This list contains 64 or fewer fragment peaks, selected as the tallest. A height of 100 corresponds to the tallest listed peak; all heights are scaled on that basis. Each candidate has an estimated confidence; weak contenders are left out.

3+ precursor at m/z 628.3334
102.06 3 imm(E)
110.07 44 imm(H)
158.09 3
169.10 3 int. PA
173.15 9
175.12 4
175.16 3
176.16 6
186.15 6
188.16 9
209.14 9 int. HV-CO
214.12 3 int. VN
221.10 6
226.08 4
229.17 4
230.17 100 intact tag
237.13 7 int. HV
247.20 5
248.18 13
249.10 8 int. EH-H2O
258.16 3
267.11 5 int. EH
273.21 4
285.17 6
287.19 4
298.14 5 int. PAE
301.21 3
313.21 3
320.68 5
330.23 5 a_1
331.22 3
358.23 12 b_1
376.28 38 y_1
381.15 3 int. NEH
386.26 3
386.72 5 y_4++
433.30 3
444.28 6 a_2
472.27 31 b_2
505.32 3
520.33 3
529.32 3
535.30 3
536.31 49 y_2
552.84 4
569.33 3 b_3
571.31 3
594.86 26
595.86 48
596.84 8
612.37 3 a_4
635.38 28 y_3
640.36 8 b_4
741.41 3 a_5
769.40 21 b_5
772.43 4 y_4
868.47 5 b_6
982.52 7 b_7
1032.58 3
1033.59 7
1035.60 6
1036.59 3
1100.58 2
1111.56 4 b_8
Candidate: (+229.16)-QNPAEVNEHVC(+57.02)K(+229.16) - 0.99
PTMs: a TMT 6/10/11-plex tag on the N-terminus, carbamidomethylation on C11 and a TMT 6/10/11-plex tag on K12
Mass error: +0.6 ppm
Explained intensity: 65%
Observed mass: 1881.978 Da
Stretches of unproven order: none

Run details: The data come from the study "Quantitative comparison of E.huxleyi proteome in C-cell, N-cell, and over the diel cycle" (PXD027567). The sample analysed here came from Emiliania huxleyi. The protein sample was treated with trypsin for digestion. Instrument used: Q Exactive HF. Fragmentation used: HCD.